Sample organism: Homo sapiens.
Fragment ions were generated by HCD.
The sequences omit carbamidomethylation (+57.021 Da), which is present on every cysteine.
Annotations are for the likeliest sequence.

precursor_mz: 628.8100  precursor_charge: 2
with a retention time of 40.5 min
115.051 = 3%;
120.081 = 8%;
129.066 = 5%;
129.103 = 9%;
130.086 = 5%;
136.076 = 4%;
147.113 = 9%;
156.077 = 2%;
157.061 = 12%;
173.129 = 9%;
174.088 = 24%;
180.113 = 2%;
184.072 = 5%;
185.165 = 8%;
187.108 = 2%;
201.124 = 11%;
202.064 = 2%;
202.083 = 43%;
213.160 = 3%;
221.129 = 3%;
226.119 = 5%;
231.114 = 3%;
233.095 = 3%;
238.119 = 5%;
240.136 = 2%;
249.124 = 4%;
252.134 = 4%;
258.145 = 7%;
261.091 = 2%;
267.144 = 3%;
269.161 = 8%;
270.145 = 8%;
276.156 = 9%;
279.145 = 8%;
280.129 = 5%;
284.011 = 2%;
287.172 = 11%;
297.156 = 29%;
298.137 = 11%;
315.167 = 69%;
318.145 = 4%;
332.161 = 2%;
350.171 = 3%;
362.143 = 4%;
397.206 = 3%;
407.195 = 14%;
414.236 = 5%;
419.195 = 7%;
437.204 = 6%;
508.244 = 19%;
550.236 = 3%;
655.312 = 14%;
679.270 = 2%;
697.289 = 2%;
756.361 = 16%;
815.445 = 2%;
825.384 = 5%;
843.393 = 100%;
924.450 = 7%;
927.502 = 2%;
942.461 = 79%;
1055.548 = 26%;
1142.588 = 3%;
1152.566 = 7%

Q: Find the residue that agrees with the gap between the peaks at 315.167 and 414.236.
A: Between the peaks lies a gap of 99.069, matching valine (V), for which the residue mass is 99.068.

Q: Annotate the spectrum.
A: y1 +K 147.113; y2 +E 276.156; y3 +M 407.195; y4 +T 508.244; y5 +F 655.312; y6 +T 756.361; y7 +S 843.393; y8 +V 942.461; y9 +L 1055.548; y10 +S 1142.588; b2 +NS 202.083; b3 +L 315.167; b4 +V 414.236; y1-H2O 129.103; y1-NH3 130.086; y2-H2O 258.145; y7-H2O 825.384; y8-H2O 924.450; b2-H2O 184.072; b3-H2O 297.156; b3-NH3 298.137; b4-NH3 397.206; a2 174.088; a3 287.172; internal-SL-CO 173.129; internal-LV-CO 185.165; internal-VS 187.108; internal-SL 201.124; internal-LV 213.160; internal-TF-CO 221.129; internal-TF-H2O 231.114; internal-TM 233.095; internal-TF 249.124; internal-ME 261.091; internal-TFT-H2O 332.161; internal-TFT 350.171; internal-STFT 437.204; imm F 120.081

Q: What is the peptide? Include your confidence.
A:
1. NSLVSTFTMEK: very likely, 90%

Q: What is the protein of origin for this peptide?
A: Pleckstrin homology domain-containing family A member 1 (PLEKHA1, Q9HB21), residues 331 to 341.